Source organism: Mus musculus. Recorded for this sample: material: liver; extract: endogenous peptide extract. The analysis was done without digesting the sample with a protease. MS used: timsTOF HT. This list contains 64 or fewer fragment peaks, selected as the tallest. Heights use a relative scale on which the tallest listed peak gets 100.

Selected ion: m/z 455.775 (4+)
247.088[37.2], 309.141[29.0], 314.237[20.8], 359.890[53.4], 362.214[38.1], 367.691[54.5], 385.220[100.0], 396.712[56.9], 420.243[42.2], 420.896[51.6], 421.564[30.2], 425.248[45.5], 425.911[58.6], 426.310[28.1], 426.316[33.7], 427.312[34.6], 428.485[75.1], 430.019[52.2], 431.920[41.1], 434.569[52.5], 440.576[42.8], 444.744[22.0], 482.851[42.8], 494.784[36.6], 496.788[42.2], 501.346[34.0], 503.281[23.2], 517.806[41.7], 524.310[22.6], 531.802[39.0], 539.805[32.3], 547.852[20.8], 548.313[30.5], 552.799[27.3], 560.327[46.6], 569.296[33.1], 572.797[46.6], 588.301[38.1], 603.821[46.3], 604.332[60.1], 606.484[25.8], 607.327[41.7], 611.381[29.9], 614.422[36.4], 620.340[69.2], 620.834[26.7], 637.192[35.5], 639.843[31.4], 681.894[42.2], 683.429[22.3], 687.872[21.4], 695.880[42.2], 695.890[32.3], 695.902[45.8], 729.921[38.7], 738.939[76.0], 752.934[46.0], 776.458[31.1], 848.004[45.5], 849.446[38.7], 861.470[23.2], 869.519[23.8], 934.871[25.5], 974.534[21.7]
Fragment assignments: 501.346 y5, 614.422 y6, 385.220 b3, 396.712 b6^2, 539.805 b9^2, 603.821 b10^2, 440.576 b11^3, 695.890 b12^2, 974.534 b8-17
Ranked matches:
1. RLDHNRAKSQIALKLG | 90%
Calculated mass: 1819.0540 Da; Bond coverage: 6 of 15; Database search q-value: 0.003; From protein: Malate dehydrogenase, cytoplasmic (Mdh1, P14152); Location: 157-172; Protein's organism: Mus musculus; Order taken from the database: R1-D3, H4-R6, A7-S9, L13-G16